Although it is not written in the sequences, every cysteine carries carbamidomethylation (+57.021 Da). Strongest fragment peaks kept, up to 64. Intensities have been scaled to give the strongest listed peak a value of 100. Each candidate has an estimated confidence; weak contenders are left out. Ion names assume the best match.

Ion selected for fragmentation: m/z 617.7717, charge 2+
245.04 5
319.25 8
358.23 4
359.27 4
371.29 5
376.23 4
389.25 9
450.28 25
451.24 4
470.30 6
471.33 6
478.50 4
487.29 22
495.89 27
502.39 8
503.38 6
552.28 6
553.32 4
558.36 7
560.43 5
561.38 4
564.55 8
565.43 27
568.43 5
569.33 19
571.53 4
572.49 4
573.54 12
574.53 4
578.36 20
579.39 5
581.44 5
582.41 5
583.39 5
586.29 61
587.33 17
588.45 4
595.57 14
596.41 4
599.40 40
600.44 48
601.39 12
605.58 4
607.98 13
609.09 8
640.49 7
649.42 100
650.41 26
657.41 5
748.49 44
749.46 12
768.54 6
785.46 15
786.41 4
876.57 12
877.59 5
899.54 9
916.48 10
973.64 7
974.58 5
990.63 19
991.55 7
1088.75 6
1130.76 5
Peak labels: y3 (319.25) | y4 (450.28) | y5 (578.36) | y6 (649.42) | y7 (748.49) | y8 (876.57) | y9 (990.63) | y9++ (495.89) | b3 (359.27) | b4 (487.29) | b5 (586.29) | b6 (657.41) | b7 (785.46) | b8 (916.48) | b4-NH3 (470.30) | b5-H2O (568.43) | b5-NH3 (569.33) | b8-NH3 (899.54) | a5 (558.36) | y4 isotope (451.24) | y5 isotope (579.39) | b5 isotope (587.33) | y6 isotope (650.41) | y7 isotope (749.46) | b7 isotope (786.41) | y8 isotope (877.59) | y9 isotope (991.55)
Match: DENQVAQMGDK
Confidence: 99%
Alternatives: none close
Modified residues: none
Calculated monoisotopic mass: 1233.5296 Da
Precursor error: -0.6 ppm
Matched intensity: 61%
Cleavages seen: 7 of 10
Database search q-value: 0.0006
Peptide ends: one end was not made by the enzyme
Order not shown by the fragments: D1-E2, G9-K11

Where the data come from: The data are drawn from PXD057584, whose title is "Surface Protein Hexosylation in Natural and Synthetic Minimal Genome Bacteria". Organisms in this study: Mycoplasmoides genitalium G37 and Mycoplasma mycoides subsp. capri str. GM12. Experimental condition: strain: JCVI-Syn3A; material: membrane-enriched cell fraction; genotype: synthetic minimal genome; medium: SP4 medium with 3 mg/mL maltose; time: stationary phase; extract: trypsin/Lys-C digest, C18 cleanup. Protein digestion was performed with trypsin. Mass spectrometer: LTQ Orbitrap Velos Pro. Low-resolution MS/MS; allow 0.5 m/z on fragment masses.